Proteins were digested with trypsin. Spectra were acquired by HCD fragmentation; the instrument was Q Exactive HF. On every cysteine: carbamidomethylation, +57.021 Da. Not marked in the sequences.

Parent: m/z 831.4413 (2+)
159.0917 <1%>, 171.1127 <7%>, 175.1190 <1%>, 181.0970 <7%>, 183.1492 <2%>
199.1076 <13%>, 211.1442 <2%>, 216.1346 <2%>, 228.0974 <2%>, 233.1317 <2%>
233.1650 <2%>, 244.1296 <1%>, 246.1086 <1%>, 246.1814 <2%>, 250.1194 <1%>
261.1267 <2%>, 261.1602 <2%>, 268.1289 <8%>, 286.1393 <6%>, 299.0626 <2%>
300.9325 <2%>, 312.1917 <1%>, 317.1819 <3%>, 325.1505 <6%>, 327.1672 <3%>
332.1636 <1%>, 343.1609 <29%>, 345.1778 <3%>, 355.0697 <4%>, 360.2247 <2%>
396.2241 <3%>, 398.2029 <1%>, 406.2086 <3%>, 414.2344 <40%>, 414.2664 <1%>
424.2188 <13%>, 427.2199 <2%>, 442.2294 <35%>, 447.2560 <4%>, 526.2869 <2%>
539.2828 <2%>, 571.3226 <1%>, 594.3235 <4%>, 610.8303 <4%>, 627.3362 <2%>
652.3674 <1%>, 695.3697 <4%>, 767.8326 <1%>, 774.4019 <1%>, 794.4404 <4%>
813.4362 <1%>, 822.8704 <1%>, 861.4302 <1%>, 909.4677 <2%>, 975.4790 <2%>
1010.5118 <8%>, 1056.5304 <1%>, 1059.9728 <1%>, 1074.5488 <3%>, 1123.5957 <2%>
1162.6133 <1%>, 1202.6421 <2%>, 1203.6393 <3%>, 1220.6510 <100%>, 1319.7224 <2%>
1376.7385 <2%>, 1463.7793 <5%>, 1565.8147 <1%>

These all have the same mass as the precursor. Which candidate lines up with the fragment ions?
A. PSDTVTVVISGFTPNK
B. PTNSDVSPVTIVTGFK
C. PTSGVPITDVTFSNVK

C: PTSGVPITDVTFSNVK. Looking at matched b and y ions, we get 2 for A, 2 for B and 20 for C.

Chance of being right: 0.99
Peak annotations:
y2+: 246.1814
y3+: 360.2247
y4+: 447.2560
y5+: 594.3235
y6+: 695.3697
y7+: 794.4404
y8+: 909.4677
y9+: 1010.5118
y10+: 1123.5957
y11+: 1220.6510
y11++: 610.8303
y12+: 1319.7224
y13+: 1376.7385
y14+: 1463.7793
b2+: 199.1076
b3+: 286.1393
b4+: 343.1609
b5+: 442.2294
b6+: 539.2828
b7+: 652.3674
y11-H2O+: 1202.6421
y15-NH3++: 774.4019
b2-H2O+: 181.0970
b3-H2O+: 268.1289
b4-H2O+: 325.1505
b5-H2O+: 424.2188
a2+: 171.1127
a5+: 414.2344
PI-CO internal: 183.1492
PI internal: 211.1442
TSG-H2O internal: 228.0974
SGV internal: 244.1296
TSG internal: 246.1086
PIT internal: 312.1917
TSGV internal: 345.1778
PITD internal: 427.2199
PITDV internal: 526.2869
PITDVT internal: 627.3362